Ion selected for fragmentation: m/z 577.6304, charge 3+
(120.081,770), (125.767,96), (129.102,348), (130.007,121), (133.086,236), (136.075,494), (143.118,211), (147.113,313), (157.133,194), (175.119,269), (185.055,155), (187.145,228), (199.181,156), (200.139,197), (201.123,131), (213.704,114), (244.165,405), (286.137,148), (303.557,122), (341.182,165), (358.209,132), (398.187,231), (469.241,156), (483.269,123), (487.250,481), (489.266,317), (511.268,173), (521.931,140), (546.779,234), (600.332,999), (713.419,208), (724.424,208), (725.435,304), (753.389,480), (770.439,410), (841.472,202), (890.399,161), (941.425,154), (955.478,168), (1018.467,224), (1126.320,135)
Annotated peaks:
ion	m/z
y5	600.332
Y immonium	136.075
y4	487.250
y7	770.439
y2	244.165
y1-H2O	129.102
y1	147.113
b3	398.187
b9	1018.467
y6	713.419
y8	841.472
b4	511.268
y3-NH3	341.182
b7	890.399
y4-H2O	469.241
y3	358.209
IS internal	201.123
Sequences that fit:
#1 LM(ox)HISYEAGILENPK (90%)
#2 LMH(ox)ISYEAGILENPK (10%)
Chemical formula: C77H123N19O24S
Explained intensity: 50%
Backbone bonds with an ion: 10 of 14
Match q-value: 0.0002
Protein: Argininosuccinate synthase (ASS1, P14568)
Residues: 185-199
Species: Bos taurus
Observed mass: 1729.869 Da
Peptide ends: one end was not made by the enzyme

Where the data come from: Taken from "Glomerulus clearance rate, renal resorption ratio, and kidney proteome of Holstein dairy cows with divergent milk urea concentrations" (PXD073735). The material is from Bos taurus. Sample details: strain: German Holstein; material: kidney cortex and medulla; medium: total mixed ration, 15% crude protein. Protein cleavage by trypsin. These spectra were measured on Q Exactive HF.